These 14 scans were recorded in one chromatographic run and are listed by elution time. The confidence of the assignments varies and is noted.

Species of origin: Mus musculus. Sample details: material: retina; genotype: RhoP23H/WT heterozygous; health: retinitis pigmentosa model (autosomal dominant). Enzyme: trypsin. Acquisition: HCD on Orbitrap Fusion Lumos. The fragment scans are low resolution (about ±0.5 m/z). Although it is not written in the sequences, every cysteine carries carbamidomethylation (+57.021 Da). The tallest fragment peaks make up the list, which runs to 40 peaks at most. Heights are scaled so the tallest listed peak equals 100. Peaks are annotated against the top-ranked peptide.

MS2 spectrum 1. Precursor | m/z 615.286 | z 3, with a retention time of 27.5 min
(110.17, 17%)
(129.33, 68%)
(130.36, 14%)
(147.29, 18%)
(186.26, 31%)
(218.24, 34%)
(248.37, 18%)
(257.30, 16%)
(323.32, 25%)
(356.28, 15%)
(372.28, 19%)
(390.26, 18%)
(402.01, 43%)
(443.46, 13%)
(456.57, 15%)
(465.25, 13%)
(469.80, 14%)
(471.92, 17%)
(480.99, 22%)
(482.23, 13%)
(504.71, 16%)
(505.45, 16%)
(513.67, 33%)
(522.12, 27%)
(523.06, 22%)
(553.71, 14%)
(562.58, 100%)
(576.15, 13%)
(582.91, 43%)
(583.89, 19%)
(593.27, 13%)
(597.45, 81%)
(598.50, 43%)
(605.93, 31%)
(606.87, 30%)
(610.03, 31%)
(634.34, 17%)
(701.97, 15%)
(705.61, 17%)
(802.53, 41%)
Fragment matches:
- y1 +K, 147.29
- y2 +A, 218.24
- y4 +GD, 390.26
- y5 +N(+0.98), 505.45
- y6 +E, 634.34
- y8 +PA, 802.53
- y8^2, 402.01
- y17^3, 553.71
- b2 +GK, 186.26
- b3 +A, 257.30
- b3^2, 129.33
- b11^2, 522.12
- b13^2 +PA, 605.93
Proposed peptide: GKADAGKDANNPAEN(+0.98)GDAK (fairly high, 95%)
Theoretical neutral mass: 1842.8344 Da; Matched intensity: 35%; Source protein: Non-histone chromosomal protein HMG-17 (Hmgn2, P09602); Residues: 58-76

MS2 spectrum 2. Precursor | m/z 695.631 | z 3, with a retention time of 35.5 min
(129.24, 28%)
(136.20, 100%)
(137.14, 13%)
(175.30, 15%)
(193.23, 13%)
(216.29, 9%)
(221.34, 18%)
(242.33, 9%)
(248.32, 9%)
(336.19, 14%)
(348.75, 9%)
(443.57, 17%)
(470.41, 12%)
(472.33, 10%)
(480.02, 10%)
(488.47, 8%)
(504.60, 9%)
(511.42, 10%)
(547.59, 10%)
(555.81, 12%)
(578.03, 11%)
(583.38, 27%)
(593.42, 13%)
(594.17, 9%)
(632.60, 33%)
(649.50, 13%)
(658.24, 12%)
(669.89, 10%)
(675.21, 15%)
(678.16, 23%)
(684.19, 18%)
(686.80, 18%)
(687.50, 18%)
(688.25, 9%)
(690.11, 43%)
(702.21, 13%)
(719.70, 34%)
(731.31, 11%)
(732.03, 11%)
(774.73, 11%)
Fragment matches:
- y1 +R, 175.30
- y10^2, 593.42
- y12^2 +FQ, 731.31
- y13^2 +S, 774.73
- b2 +YG, 221.34
- b3 +D, 336.19
- a2, 193.23
- imm(Y), 136.20
Proposed peptide: YGDGGSSFQSTTGHCVHMR isolated at M+1 (fairly high, 85%); YGDGGSSFQ(+0.98)STTGHCVHMR (very low, 5%)
Deamidation and a 13C precursor both add about 1 Da.
Theoretical neutral mass: 2082.8636 Da; Matched intensity: 28%; Source protein: Heterogeneous nuclear ribonucleoprotein H2 (Hnrnph2, P70333); Residues: 276-294

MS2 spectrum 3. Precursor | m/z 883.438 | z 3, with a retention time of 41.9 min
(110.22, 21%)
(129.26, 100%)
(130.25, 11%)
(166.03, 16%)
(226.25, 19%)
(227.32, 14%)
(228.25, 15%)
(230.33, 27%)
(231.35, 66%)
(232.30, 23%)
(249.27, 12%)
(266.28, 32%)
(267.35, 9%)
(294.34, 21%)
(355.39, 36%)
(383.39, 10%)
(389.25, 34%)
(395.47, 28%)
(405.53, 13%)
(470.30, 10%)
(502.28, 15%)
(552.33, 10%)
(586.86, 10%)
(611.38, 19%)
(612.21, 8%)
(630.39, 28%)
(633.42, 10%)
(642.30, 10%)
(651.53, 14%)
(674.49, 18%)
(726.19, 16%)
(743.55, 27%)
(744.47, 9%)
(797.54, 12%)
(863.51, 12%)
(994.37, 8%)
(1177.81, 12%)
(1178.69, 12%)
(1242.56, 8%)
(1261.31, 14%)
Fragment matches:
- y1 +M(+15.99), 166.03
- y2 +K, 294.34
- y3 +T, 395.47
- y5 +SE, 611.38
- y6 +D, 726.19
- y12^2, 674.49
- b2 +KP, 226.25
- b3 +Y, 389.25
- b5 +QL, 630.39
- b6 +I, 743.55
- b21^2, 1177.81
- y7 or b7-17, 797.54
- y5 iso1, 612.21
- b6 iso1, 744.47
Proposed peptide: KPYQLIAQDNEPEKPVADSETKM(+15.99) isolated at M+1 (low, 50%); KPYQLIAQDN(+0.98)EPEKPVADSETKM(+15.99) (very low, 25%); KPYQLIAQ(+0.98)DNEPEKPVADSETKM(+15.99) (very low, 10%)
Source protein: Excitatory amino acid transporter 1 (Slc1a3, P56564); Residues: 521-543

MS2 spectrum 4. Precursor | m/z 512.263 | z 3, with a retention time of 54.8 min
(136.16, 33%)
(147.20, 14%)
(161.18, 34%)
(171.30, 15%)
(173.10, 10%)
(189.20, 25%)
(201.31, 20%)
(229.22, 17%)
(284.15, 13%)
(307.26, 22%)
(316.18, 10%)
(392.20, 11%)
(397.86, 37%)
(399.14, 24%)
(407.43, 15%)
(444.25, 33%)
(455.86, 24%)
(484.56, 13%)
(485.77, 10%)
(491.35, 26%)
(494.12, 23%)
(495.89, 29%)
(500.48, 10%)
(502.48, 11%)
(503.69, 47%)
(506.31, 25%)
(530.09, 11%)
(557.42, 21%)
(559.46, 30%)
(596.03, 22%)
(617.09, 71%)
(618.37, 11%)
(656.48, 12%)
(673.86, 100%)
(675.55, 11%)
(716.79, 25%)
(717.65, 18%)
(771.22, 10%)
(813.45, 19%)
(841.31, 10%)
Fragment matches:
- y1 +K, 147.20
- y2 +C, 307.26
- y3 +H, 444.25
- y4 +I, 557.42
- y5 +V, 656.48
- y9^2, 559.46
- y10^2 +D, 617.09
- b2 +TS, 189.20
- a2, 161.18
- prec-18^3, 506.31
- imm(Y), 136.16
Proposed peptide: TSLDLYANVIHCK isolated at M+1 (medium, 70%); TSLDLYAN(+0.98)VIHCK (very low, 20%)
Deamidation and a 13C precursor both add about 1 Da.
Source protein: Isocitrate dehydrogenase [NAD] subunit gamma 1, mitochondrial (Idh3g, P70404); Residues: 137-149

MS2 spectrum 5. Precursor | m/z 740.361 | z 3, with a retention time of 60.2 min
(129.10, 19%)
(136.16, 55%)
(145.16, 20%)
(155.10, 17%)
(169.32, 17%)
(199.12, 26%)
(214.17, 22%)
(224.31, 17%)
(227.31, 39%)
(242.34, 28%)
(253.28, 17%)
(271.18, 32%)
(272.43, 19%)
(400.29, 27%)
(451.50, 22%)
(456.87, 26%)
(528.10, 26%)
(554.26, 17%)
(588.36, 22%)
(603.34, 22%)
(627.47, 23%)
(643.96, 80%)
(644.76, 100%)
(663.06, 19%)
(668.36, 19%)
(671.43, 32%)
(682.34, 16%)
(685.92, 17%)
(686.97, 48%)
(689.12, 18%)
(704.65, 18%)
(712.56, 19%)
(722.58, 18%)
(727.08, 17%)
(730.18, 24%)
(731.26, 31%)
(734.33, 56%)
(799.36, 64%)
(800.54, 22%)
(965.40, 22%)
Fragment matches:
- y4, 451.50
- y5 +H, 588.36
- y7 +PN, 799.36
- y7^2, 400.29
- y8^2 +I, 456.87
- y17^2, 965.40
- b2 +GS, 145.16
- y1-18, 129.10
- b3-18, 214.17
- b4-18, 271.18
- b11-18^2, 528.10
- prec-18^3, 734.33
- imm(Y), 136.16
- y7 iso1, 800.54
Proposed peptide: GSSGPPVYVDLAYIPNHCSGK isolated at M+1 (low, 55%)

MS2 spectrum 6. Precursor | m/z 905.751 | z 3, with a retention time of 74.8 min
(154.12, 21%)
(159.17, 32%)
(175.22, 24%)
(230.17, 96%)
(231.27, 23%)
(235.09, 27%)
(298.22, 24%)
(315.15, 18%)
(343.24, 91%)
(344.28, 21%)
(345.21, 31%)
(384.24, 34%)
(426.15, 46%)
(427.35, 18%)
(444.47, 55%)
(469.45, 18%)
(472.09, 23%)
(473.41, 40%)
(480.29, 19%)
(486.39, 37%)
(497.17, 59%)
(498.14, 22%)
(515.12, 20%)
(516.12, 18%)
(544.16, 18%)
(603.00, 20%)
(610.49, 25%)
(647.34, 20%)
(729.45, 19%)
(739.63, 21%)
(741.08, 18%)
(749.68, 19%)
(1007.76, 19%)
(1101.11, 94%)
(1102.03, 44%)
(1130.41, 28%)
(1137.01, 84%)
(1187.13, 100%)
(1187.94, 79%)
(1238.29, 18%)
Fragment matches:
- y1 +R, 175.22
- y3 +AV, 345.21
- y4 +Q, 473.41
- y5 +H, 610.49
- y6 +E, 739.63
- y18^2, 1101.11
- y19^2 +A, 1137.01
- y20^2 +T, 1187.13
- b2 +ND, 230.17
- b3 +I, 343.24
- y13-18^2, 741.08
- imm(W), 159.17
Proposed peptide: NDITAWQECVN(+0.98)NSMAQLEHQAVR (very low, 25%); NDITAWQECVNNSMAQ(+0.98)LEHQAVR (very low, 25%); NDITAWQECVNN(+0.98)SMAQLEHQAVR (very low, 20%); NDITAWQ(+0.98)ECVNNSMAQLEHQAVR (very low, 20%)
The doubt is over which residue is modified.
Source protein: Pre-mRNA-splicing factor SPF27 (Bcas2, Q9D287); Residues: 98-120

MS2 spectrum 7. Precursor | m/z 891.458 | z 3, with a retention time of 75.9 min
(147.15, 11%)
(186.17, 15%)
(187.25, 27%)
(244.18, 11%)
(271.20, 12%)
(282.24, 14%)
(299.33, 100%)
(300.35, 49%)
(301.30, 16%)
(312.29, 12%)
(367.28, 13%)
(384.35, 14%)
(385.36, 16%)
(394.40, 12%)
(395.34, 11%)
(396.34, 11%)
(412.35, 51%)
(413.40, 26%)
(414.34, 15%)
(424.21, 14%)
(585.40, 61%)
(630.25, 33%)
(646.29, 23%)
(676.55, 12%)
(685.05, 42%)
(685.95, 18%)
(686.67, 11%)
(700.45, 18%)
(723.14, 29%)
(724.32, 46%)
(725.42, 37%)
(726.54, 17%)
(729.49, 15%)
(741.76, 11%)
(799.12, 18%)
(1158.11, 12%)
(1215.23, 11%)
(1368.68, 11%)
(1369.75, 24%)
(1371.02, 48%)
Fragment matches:
- y1 +K, 147.15
- y5, 585.40
- y6 +D, 700.45
- y22^3, 799.12
- b5, 630.25
- b6 +V, 729.49
- b12, 1368.68
- b12^2, 685.05
Proposed peptide: DYVDHVSQVEPVDGVVLVDPELVK, carrying a sodium ion in place of a proton (+21.982 Da) at an undetermined site (low, 40%)

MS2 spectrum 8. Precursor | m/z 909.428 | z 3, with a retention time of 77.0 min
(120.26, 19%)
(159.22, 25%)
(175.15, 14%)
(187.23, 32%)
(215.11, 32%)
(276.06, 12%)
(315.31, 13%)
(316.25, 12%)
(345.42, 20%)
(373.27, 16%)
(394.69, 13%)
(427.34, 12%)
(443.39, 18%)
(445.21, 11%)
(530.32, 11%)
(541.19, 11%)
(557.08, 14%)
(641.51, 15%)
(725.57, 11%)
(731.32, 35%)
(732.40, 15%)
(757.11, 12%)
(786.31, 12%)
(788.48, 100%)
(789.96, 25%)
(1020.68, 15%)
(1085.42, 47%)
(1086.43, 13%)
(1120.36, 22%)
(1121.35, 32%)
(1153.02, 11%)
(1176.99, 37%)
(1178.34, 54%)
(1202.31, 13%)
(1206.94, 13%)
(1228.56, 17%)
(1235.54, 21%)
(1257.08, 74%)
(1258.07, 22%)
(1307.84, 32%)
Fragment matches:
- y1 +R, 175.15
- y3 +GI, 345.42
- y6 +PCE, 731.32
- y7 +G, 788.48
- y7^2, 394.69
- y17^2, 1020.68
- y19^2 +AE, 1120.36
- y21^2 +TN, 1228.56
- b2 +IT, 215.11
- b4 +GT, 373.27
- b8, 786.31
- b6-17, 541.19
- a2, 187.23
- a6, 530.32
- y18^2 or b11, 1085.42
- imm(F), 120.26
- imm(W), 159.22
- y6 iso1, 732.40
Proposed peptide: ITGTNAEVMPAQWEFQIGPCEGIR plus a sodium ion in place of a proton (+21.982 Da), site not determined (fairly high, 90%)
Source protein: Glutamine synthetase (Glul, P15105); Residues: 190-213

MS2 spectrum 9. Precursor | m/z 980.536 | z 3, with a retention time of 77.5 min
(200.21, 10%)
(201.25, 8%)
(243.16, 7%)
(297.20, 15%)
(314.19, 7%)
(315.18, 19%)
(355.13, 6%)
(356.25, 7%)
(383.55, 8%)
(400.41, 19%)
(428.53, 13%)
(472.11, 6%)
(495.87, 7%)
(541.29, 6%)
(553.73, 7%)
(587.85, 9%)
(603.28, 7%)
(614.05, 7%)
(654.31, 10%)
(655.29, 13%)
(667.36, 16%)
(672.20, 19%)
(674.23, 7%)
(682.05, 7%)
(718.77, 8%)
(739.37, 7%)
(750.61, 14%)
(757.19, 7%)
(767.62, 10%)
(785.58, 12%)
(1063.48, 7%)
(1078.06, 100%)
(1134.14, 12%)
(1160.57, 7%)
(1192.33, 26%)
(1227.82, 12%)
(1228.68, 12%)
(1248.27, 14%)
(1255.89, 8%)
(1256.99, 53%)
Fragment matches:
- y12, 1228.68
- y20^2, 1078.06
- y21^3 +L, 757.19
- y22^2 +D, 1192.33
- y23^2 +E, 1256.99
- b3 +ISN, 315.18
- b6 +IED, 672.20
- b7 +L, 785.58
- b11, 1255.89
- b3-18, 297.20
- b6-18, 654.31
- b6-17, 655.29
- b7-18, 767.62
- a4, 400.41
- a11, 1227.82
- b4 or y4-18, 428.53
Proposed peptide: ISNIEDLPPLYTLNKPLLSGISN(+0.98)AEAR (very low, 35%); ISNIEDLPPLYTLN(+0.98)KPLLSGISNAEAR (very low, 25%); ISNIEDLPPLYTLNKPLLSGISNAEAR isolated at M+1 (very low, 15%)

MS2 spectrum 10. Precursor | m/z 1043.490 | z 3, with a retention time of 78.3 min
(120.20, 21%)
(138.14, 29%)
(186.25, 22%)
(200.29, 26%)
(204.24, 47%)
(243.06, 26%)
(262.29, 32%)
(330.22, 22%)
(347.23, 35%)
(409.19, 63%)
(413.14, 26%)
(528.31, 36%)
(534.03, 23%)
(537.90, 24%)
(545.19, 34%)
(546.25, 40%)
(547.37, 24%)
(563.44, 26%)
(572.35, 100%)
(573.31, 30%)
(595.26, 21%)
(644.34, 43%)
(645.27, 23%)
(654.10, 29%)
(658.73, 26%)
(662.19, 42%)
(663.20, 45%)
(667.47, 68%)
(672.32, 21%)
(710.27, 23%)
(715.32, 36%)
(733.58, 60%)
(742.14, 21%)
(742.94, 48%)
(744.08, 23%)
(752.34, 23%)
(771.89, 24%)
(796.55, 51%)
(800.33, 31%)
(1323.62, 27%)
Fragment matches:
- y2 +DK, 262.29
- y3 +F, 409.19
- y4 +Y, 572.35
- y6 +GK(+43.01), 800.33
- y11, 1323.62
- b2 +QA, 200.29
- b3 +F, 347.23
- b5 +TD, 563.44
- b6 +V, 662.19
- b7 +A, 733.58
- b14^2, 667.47
- b16^2 +LG, 752.34
- b3-17, 330.22
- b6-18, 644.34
- b5-17 or b11^2, 546.25
- b7-18 or b15-18^2, 715.32
- imm(F), 120.20
- y4 iso1, 573.31
- b6-18 iso1, 645.27
Proposed peptide: QAFTDVATGSLGQGLGAACGMAYTGK(+43.01)YFDK (low, 40%)

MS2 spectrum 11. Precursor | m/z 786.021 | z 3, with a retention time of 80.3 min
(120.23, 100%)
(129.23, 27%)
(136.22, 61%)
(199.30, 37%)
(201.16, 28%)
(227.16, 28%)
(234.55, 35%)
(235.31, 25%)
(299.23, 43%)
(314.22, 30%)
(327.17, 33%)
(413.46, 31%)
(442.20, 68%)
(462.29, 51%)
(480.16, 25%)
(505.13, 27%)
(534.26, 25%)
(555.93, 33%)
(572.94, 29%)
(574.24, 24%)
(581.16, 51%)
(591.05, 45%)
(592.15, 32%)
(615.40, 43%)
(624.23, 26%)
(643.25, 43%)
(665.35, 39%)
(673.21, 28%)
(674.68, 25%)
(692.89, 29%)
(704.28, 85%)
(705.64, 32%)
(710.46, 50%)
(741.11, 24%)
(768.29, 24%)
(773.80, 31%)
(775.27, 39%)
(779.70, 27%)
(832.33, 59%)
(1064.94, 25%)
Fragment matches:
- y4, 462.29
- y6 +LE, 704.28
- y7 +A, 775.27
- y8 +G, 832.33
- y10^2 +FS, 534.26
- y14^2, 773.80
- b2 +YY, 327.17
- b3 +D, 442.20
- y1-18, 129.23
- y5-17, 574.24
- a2, 299.23
- y5 or y11^2, 591.05
- b5 or b11-18^2, 710.46
- imm(F), 120.23
- imm(Y), 136.22
Proposed peptide: YYDPK(+43.01)TCGFDFSGALEDISK (medium, 80%)

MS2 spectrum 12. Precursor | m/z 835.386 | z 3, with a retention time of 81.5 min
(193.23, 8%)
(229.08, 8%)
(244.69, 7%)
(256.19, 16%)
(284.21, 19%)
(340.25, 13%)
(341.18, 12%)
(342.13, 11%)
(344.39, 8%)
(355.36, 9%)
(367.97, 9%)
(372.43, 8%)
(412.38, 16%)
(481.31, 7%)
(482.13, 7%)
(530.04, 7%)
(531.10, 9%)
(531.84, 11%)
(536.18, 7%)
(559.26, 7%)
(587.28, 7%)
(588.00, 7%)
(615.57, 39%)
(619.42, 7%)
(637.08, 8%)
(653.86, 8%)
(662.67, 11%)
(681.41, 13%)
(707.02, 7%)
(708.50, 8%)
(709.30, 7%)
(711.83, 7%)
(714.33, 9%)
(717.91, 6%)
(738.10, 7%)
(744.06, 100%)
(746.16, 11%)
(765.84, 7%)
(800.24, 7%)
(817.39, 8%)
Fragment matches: -
Proposed peptide: unidentified

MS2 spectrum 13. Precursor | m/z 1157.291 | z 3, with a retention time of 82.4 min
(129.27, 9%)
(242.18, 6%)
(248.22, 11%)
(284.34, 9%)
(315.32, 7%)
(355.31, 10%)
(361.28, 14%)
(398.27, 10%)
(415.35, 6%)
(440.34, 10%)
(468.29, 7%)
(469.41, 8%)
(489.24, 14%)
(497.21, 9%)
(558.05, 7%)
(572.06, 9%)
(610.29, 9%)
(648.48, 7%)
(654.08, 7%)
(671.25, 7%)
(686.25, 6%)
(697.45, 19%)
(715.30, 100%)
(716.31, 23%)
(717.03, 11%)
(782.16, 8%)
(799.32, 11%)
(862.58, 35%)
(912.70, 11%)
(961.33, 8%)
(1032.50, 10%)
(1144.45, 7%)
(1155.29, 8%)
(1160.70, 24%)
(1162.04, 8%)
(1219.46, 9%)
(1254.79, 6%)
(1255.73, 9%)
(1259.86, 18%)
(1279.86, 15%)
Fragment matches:
- y2 +TK, 248.22
- y3 +L, 361.28
- y5 +GA, 489.24
- y7 +PE, 715.30
- y8 +F, 862.58
- y9 +V, 961.33
- y10 +A, 1032.50
- y11 +Q, 1160.70
- y12 +V, 1259.86
- b2 +IK, 242.18
- b6, 686.25
- b7 +L, 799.32
- b8 +I, 912.70
- b23^2, 1155.29
- b24^2 +Q, 1219.46
- b25^2 +A, 1254.79
- y4-17, 415.35
- y7-18, 697.45
- b4-17, 468.29
- b5 or y11-18^2, 572.06
- y7 iso1, 716.31
Proposed peptide: IKQDSNLIGPEGGVLSSTVVSQVQAVFPEGALTK isolated at M+1 (medium, 75%); IKQDSNLIGPEGGVLSSTVVSQ(+0.98)VQAVFPEGALTK (very low, 10%)
Source protein: Ankyrin-2 (Ank2, Q8C8R3); Residues: 1124-1157

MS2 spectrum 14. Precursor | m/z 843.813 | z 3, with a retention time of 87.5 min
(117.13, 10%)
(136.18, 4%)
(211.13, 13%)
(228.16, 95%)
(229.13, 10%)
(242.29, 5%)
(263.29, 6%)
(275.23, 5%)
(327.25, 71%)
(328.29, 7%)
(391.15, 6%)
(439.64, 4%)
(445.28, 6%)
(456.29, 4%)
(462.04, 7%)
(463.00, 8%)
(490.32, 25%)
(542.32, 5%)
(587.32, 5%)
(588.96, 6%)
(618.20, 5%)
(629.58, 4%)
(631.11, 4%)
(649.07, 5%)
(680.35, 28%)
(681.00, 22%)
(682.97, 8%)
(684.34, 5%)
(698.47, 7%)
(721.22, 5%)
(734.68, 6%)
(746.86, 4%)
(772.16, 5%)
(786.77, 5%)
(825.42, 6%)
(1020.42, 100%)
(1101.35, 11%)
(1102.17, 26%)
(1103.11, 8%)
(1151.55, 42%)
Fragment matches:
- y2 +KK, 275.23
- y19^2, 1020.42
- y19^3, 680.35
- y20^2 +Y, 1101.35
- y21^2 +V, 1151.55
- b2 +VQ, 228.16
- b3 +V, 327.25
- b4 +Y, 490.32
- b5 +P, 587.32
- b6 +P, 684.34
- b2-17, 211.13
- imm(Y), 136.18
Proposed peptide: VQVYPPVGAMSVLTQLQESLLKK isolated at M+1 (low, 55%); VQVYPPVGAMSVLTQ(+0.98)LQESLLKK (very low, 15%); VQVYPPVGAMSVLTQLQ(+0.98)ESLLKK (very low, 15%)
Source protein: S-arrestin (Sag, P20443); Residues: 89-111